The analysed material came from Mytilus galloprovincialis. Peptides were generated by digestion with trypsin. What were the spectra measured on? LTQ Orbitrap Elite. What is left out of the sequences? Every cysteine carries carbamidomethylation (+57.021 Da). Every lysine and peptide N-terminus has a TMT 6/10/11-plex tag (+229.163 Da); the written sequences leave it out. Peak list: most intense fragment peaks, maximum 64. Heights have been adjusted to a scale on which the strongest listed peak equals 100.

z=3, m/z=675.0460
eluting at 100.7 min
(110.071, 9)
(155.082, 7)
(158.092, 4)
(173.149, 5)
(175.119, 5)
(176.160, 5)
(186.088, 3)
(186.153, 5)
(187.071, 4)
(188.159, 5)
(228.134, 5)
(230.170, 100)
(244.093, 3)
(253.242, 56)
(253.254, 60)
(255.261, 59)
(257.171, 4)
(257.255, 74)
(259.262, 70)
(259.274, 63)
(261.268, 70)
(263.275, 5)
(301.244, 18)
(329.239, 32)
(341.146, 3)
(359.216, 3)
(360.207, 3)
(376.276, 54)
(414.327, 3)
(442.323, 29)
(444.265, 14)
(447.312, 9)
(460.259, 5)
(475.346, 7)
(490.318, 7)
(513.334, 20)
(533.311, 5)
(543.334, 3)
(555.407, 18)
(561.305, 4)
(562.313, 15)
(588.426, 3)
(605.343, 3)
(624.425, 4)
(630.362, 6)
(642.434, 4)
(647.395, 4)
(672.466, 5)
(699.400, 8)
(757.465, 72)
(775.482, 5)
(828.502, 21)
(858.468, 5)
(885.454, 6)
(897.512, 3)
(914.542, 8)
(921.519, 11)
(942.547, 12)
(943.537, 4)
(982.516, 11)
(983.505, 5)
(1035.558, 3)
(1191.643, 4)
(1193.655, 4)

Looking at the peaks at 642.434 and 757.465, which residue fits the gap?
Gap of 115.031 observed, consistent with residue mass 115.027 for aspartate (D).

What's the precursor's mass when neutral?
The calculation (m/z − 1.00728) × 3 returns 2022.116 Da.

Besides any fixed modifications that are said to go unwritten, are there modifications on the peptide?
None.

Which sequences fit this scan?
VILSDANVPGEGEHK
Chance of being right: 0.99
Lower-ranked matches: nothing close

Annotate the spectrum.
y1 at 376.276; y2 at 513.334; y2^2 at 257.171; y4 at 699.400; y7 at 982.516; b1 at 329.239; b2 at 442.323; b3 at 555.407; b4 at 642.434; b5 at 757.465; b6 at 828.502; b7 at 942.547; b4-H2O at 624.425; a1 at 301.244; a2 at 414.327; int. GEG at 244.093; int. PGEG at 341.146; imm. H at 110.071; whole tag at 230.170
Likely also present: VDVSIDGGK/2 at m/z 674.40, with b2 at 444.265; y3 at 490.318; b3 at 543.334; y4 at 605.343; b4 at 630.362